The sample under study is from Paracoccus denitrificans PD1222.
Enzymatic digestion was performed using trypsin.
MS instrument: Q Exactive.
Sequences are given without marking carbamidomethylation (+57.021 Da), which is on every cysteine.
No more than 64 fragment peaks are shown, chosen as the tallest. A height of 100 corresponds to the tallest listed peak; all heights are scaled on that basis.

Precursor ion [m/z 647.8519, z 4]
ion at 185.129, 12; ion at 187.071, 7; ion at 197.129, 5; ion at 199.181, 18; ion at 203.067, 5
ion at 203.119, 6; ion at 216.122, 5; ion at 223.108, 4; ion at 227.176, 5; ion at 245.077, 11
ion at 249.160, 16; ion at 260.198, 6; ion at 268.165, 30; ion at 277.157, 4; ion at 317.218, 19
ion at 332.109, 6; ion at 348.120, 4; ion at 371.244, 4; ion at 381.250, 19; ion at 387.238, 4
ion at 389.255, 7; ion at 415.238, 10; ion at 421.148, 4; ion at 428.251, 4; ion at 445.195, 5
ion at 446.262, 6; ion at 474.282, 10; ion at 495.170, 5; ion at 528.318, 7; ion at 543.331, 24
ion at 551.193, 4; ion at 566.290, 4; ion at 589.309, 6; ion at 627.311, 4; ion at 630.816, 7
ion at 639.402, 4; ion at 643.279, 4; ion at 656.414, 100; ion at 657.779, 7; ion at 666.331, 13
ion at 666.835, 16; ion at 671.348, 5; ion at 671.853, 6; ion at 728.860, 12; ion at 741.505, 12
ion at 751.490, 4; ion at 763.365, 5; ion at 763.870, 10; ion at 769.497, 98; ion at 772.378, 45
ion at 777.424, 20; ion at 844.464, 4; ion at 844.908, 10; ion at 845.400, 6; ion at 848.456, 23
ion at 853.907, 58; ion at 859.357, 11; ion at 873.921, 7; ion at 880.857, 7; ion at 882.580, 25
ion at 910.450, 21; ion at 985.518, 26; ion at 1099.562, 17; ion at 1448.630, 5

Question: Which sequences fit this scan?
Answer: KLFPGLIIYSDELNHASMIEGIK (secure, 99%)

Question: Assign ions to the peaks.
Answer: 260.198 y2 +IK, 317.218 y3 +G, 446.262 y4 +E, 777.424 y7 +SMI, 848.456 y8 +A, 985.518 y9 +H, 1099.562 y10 +N, 671.348 y12 2+ +EL, 728.860 y13 2+ +D, 772.378 y14 2+ +S, 853.907 y15 2+ +Y, 910.450 y16 2+ +I, 389.255 b3 +KLF, 543.331 b5 +PG, 656.414 b6 +L, 769.497 b7 +I, 882.580 b8 +I, 428.251 y4-H2O, 763.365 y14-H2O 2+, 763.870 y14-NH3 2+, 844.908 y15-H2O 2+, 845.400 y15-NH3 2+, 371.244 b3-H2O, 751.490 b7-H2O, 741.505 a7, 187.071 int. EG, 199.181 int. LI-CO, 203.067 int. SD, 227.176 int. LI, 245.077 int. DE, 249.160 int. IY-CO, 268.165 int. PGL, 277.157 int. IY, 332.109 int. SDE, 381.250 int. PGLI, 415.238 int. LFPG, 445.195 int. SDEL, 495.170 int. YSDE, 671.853 y12 2+ 13C

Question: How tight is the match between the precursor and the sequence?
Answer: The deviation from the calculated m/z of 647.8503 is +2.5 ppm.

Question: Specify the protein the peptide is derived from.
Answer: 5-aminolevulinate synthase (hemA, P43089), residues 128 to 150.

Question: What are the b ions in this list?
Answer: b3, b5, b6, b7 and b8.